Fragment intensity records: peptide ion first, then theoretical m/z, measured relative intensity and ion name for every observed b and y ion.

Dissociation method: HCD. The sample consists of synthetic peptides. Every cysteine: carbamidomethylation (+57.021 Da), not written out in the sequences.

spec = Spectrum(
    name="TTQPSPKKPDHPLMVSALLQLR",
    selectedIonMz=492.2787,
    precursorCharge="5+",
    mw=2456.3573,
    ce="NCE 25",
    mz_values=np.array([175.1190, 203.1026, 208.6344, 265.1765, 288.2030, 321.7185, 331.1612, 416.2616, 476.5929, 483.2744, 520.2731, 529.3456, 553.2958, 582.3065, 605.9856, 609.3173, 642.4297, 713.4669, 714.3857, 779.9059, 829.4402, 872.9562, 908.4747, 965.0168]),
    intensity_values=np.array([4.8, 8.8, 4.1, 18.1, 24.7, 8.6, 2.4, 100.0, 5.3, 3.5, 8.8, 81.5, 7.1, 14.2, 4.0, 3.9, 12.6, 3.8, 4.5, 9.5, 9.3, 17.9, 34.5, 3.6]),
    assignment=["y1", "b2", "y3^2", "y4^2", "y2", "y5^2", "b3", "y3", "b13^3", "b9^2", "b14^3", "y4", "b15^3", "b16^3", "b17^3", "b11^2", "y5", "y6", "b13^2", "b14^2", "b15^2", "b16^2", "b17^2", "b18^2"]
)

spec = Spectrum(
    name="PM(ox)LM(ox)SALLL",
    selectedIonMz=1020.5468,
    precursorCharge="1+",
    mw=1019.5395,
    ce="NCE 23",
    mz_values=np.array([245.0954, 358.1795, 505.2149, 592.2469, 663.2841, 776.3681, 889.4521]),
    intensity_values=np.array([1.9, 5.2, 17.1, 8.9, 25.7, 63.9, 100.0]),
    assignment=["b2", "b3", "b4", "b5", "b6", "b7", "b8"]
)

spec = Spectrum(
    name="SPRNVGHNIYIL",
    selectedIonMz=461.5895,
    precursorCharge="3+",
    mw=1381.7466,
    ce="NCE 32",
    mz_values=np.array([132.1019, 245.1860, 374.6961, 431.7176, 455.2361, 488.2596, 554.3045, 569.7913, 611.3260, 626.3333, 748.3849, 862.4278, 975.5119, 1138.5752]),
    intensity_values=np.array([21.2, 3.6, 14.1, 100.0, 0.4, 58.5, 1.0, 13.7, 3.6, 1.1, 4.9, 1.9, 1.1, 0.7]),
    assignment=["y1", "y2", "b7^2", "b8^2", "b4", "b9^2", "b5", "b10^2", "b6", "b11^2", "b7", "b8", "b9", "b10"]
)

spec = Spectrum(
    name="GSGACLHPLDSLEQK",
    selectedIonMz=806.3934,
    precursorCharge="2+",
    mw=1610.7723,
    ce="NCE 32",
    mz_values=np.array([145.0608, 147.1128, 202.0822, 273.1194, 275.1714, 404.2140, 433.1500, 465.2505, 517.2980, 533.7800, 546.2341, 548.2480, 590.3220, 604.3301, 604.7900, 669.3113, 670.3373, 683.2930, 705.8559, 719.3570, 733.3406, 734.3666, 777.8827, 780.3458, 832.4411, 893.4298, 929.4938, 1008.4567, 1066.5527, 1095.4888, 1179.6368, 1208.5729, 1337.6155, 1339.6675, 1465.6740, 1467.7261]),
    intensity_values=np.array([2.0, 20.4, 2.9, 9.2, 25.8, 10.8, 9.8, 1.1, 4.3, 5.3, 8.8, 2.0, 0.7, 23.3, 1.0, 1.8, 7.6, 81.5, 3.4, 11.4, 1.4, 7.2, 2.8, 3.6, 7.5, 6.5, 100.0, 15.3, 27.8, 9.3, 7.3, 9.9, 22.8, 4.3, 6.3, 1.1]),
    assignment=["b2", "y1", "b3", "b4", "y2", "y3", "b5", "y8^2", "y4", "y9^2", "b6", "b11^2", "y10^2", "y5", "b12^2", "b13^2", "y11^2", "b7", "y12^2", "y6", "b14^2", "y13^2", "y14^2", "b8", "y7", "b9", "y8", "b10", "y9", "b11", "y10", "b12", "b13", "y11", "b14", "y13"]
)